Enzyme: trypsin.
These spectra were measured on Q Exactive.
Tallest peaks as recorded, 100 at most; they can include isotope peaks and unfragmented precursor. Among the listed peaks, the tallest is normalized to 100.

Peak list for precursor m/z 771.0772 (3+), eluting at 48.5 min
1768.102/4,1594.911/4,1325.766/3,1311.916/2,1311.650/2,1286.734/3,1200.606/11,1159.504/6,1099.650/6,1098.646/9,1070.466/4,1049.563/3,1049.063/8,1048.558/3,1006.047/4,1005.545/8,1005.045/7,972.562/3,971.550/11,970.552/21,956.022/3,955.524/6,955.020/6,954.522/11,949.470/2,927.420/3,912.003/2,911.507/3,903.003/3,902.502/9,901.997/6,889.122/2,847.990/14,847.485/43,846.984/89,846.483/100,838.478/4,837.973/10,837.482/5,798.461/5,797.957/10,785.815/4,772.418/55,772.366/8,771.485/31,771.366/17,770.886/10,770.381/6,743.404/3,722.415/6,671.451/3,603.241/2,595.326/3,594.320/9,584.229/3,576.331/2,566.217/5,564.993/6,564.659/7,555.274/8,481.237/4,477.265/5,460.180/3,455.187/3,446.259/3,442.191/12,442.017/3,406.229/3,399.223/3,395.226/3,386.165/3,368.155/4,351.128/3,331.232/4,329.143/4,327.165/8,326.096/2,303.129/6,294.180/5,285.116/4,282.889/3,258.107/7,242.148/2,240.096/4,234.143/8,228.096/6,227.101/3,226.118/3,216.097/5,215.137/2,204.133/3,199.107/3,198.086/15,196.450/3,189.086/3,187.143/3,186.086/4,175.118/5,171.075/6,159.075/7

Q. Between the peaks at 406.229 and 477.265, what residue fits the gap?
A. A difference of 71.036 is observed; it matches alanine (A), residue mass 71.037.

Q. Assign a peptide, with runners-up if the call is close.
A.
- GSASTSEPPTANIKPTPVVATASK - 99%

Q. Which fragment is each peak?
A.
- 234.143: y2
- 406.229: y4
- 477.265: y5
- 576.331: y6
- 970.552: y10
- 1098.646: y11
- 1325.766: y13
- 1594.911: y16
- 797.957: y16^2
- 846.483: y17^2
- 954.522: y19^2
- 1005.045: y20^2
- 1048.558: y21^2
- 216.097: b3
- 303.129: b4
- 837.482: y17-H2O^2
- 837.973: y17-NH3^2
- 901.997: y18-H2O^2
- 198.086: b3-H2O
- 285.116: b4-H2O
- 386.165: b5-H2O
- 159.075: SA internal
- 171.075: ST-H2O internal
- 186.086: AN internal
- 189.086: ST internal
- 199.107: PT internal
- 227.101: EP internal
- 395.226: PTPV internal
- 481.237: PPTAN internal
- 594.320: PPTANI internal
- 595.326: PPTANI internal iso1
- 798.461: y16^2 iso1
- 838.478: y17-NH3^2 iso1
- 846.984: y17^2 iso1
- 847.485: y17^2 iso2
- 847.990: y17^2 iso3
- 902.502: y18-H2O^2 iso1
- 903.003: y18-H2O^2 iso2
- 955.020: y19^2 iso1
- 955.524: y19^2 iso2
- 956.022: y19^2 iso3
- 971.550: y10 iso1
- 972.562: y10 iso2
- 1005.545: y20^2 iso1
- 1006.047: y20^2 iso2
- 1099.650: y11 iso1

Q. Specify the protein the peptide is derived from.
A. Nucleoprotein TPR (TPR, A0A671WMD6), residues 1615 to 1638.

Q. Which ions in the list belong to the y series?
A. y2, y4, y5, y6, y10, y11, y13, y16, y17, y19, y20 and y21.

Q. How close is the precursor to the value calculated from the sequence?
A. The m/z should be 771.0762 in theory, so the error is +1.3 ppm.